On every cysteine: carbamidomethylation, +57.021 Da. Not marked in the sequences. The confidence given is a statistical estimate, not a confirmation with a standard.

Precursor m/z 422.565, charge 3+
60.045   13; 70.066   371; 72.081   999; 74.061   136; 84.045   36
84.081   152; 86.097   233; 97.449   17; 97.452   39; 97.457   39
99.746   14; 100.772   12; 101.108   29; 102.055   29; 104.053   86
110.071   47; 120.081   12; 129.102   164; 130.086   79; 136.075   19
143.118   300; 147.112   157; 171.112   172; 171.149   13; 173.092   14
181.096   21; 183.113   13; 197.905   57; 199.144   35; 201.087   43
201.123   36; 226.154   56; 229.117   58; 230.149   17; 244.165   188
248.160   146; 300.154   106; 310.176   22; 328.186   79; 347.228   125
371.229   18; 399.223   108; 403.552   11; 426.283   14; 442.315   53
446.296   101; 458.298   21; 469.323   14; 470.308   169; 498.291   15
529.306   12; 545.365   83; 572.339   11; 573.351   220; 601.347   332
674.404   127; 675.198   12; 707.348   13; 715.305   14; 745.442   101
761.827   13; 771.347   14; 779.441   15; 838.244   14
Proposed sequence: TPASHSLNPTIK
Certainty: probable, 85%
PTMs: none; Elemental formula: C55H92N16O18; Theoretical neutral mass: 1264.6776 Da; Explained intensity: 28%; Backbone bonds with an ion: 3 of 11; Source protein: Rgpr-related (A0A3Q0KKE7); Observed mass: 1264.673 Da
Annotated peaks:
60.045,immonium S
70.066,immonium P
74.061,y1(2+)
84.081,immonium K-NH3
86.097,immonium L/I
101.108,immonium K
110.071,immonium H
129.102,y1-H2O
130.086,y1-NH3
147.112,y1
171.112,a2
181.096,b2-H2O
458.298,y4
572.339,y5
Likely interfering peptide: VAEVVVTK, 2+, precursor 422.76. Ions: y2 248.160, b3 300.154, y3 347.228, b4 399.223, y4 446.296, b5 498.291, y5 545.365, y6 674.404, y7 745.442

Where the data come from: Organism of origin: Schistosoma mansoni. Sample details: material: esophageal fragment of adult worm; time: adult, 45 days after mouse infection. The protease used was trypsin. Instrument | Q Exactive HF.